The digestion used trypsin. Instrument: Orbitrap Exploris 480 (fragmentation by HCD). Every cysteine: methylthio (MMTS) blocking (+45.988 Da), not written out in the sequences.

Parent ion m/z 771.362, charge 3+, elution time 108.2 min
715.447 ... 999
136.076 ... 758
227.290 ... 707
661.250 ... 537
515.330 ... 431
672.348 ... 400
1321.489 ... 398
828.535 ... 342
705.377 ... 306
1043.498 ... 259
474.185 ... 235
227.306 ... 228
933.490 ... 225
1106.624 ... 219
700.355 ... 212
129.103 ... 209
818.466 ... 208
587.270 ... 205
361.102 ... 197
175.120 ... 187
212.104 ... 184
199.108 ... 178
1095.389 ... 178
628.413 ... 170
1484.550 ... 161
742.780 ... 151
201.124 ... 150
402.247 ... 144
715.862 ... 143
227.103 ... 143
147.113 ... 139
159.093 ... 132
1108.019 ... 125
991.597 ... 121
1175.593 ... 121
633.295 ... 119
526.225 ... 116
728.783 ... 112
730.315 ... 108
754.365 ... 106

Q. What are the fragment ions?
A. immonium Y 136.08; y1 175.12; a2 199.11; internal-LS 201.12; b2 227.10; y3 402.25; y4 515.33; y5 628.41; b11 2+ 661.25; y6 715.45; b6 730.32; b12 2+ 742.78; y7 828.54; y8 991.60; y17 2+ 1043.50; y9 1106.62; y18 2+ 1108.02; b11 1321.49; b12 1484.55

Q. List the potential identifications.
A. PESERMPCTEDYLSLILNR
Conf.: near certain, 99%

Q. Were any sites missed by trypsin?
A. 1 found, after R5.